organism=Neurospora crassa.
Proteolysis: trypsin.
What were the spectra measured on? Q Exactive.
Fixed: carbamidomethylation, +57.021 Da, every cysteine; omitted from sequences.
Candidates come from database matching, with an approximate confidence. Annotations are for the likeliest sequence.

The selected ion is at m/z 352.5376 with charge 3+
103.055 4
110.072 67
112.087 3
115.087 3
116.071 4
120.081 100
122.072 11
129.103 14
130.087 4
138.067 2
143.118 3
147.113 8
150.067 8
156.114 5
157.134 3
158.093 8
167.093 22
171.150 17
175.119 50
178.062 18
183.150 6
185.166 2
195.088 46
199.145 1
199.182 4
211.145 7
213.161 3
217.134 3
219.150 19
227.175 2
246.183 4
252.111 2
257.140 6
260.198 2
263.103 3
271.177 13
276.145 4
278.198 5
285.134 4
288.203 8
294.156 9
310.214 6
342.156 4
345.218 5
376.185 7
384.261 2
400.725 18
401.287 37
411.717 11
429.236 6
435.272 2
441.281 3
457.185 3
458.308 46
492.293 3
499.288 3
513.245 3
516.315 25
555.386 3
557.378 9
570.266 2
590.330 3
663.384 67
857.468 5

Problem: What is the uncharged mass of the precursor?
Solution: 1054.591 Da, which is the difference m/z − 1.00728 multiplied by 3.

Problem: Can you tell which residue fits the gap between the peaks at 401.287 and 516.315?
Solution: Observed difference: 115.028. Matching residue: aspartate (D). Residue mass: 115.027.

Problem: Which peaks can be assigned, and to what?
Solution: F immonium (120.081), H immonium (110.072), y5 (663.384), y1 (175.119), internal GH (195.088), y3 (401.287), y4 (516.315), internal GH-CO (167.093), y6++ (400.725), a2 (171.150), y2-NH3 (271.177), internal VGH (294.156), y1-NH3 (158.093), y2 (288.203), internal FDL (376.185), y7++ (429.236), internal HF-CO (257.140), y7 (857.468), internal LI-CO (199.182), internal GHF (342.156), internal HF (285.134), internal FD (263.103), R-NH3 immonium (112.087), y4-NH3 (499.288), internal HFDL (513.245), internal GHFD (457.185), y3-NH3 (384.261), internal LI (227.175), b2 (199.145)

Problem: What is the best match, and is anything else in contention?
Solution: VVGHFDLIR
Reliability: very high

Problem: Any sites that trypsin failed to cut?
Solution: None were missed.